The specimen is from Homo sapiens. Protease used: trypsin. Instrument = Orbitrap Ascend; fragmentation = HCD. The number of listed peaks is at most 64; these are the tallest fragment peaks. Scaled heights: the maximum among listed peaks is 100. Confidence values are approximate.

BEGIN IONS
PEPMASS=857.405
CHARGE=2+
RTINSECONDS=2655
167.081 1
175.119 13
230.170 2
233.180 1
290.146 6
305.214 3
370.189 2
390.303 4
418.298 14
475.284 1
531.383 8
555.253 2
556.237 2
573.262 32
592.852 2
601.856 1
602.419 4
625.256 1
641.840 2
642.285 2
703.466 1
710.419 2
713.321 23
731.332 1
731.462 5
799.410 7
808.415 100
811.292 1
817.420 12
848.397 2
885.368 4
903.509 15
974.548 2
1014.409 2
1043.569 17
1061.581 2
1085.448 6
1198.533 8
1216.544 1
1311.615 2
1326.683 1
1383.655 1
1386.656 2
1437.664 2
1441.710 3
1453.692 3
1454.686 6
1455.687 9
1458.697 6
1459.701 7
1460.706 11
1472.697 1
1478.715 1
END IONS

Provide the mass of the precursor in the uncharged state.
From (m/z − 1.00728) × 2 we get 1712.795 Da.

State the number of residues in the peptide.
Peptide length = 13 residues.

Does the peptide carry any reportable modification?
Yes: a TMTpro tag on the N-terminus and phosphorylation on S8.

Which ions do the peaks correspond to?
  175.119 y1
  290.146 y2
  573.262 y5
  811.292 y7
  418.298 b1
  531.383 b2
  602.419 b3
  731.462 b4
  903.509 b6
  974.548 b7
  555.253 y5-H2O
  556.237 y5-NH3
  642.285 y6-H3PO4
  713.321 y7-H3PO4
  885.368 y9-H3PO4
  1014.409 y10-H3PO4
  1085.448 y11-H3PO4
  1198.533 y12-H3PO4
  1043.569 b8-H3PO4
  1326.683 b11-H3PO4
  1441.710 b12-H3PO4
  390.303 a1
  703.466 a4
  808.415 prec-H3PO4²⁺
  848.397 prec-H2O²⁺
  305.214 whole tag

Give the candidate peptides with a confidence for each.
{"(tmtpro)-LIAEGDAS(ph)PGEDR": "almost certain"}

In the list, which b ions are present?
b1, b2, b3, b4, b6 and b7.

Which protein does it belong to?
Potassium/sodium hyperpolarization-activated cyclic nucleotide-gated channel 4 (HCN4, Q9Y3Q4), residues 131 to 143.

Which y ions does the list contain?
y1, y2, y5 and y7.

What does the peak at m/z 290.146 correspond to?
Peak at m/z 290.146, assigned y2: the last 2 residues (DR), charge 1+.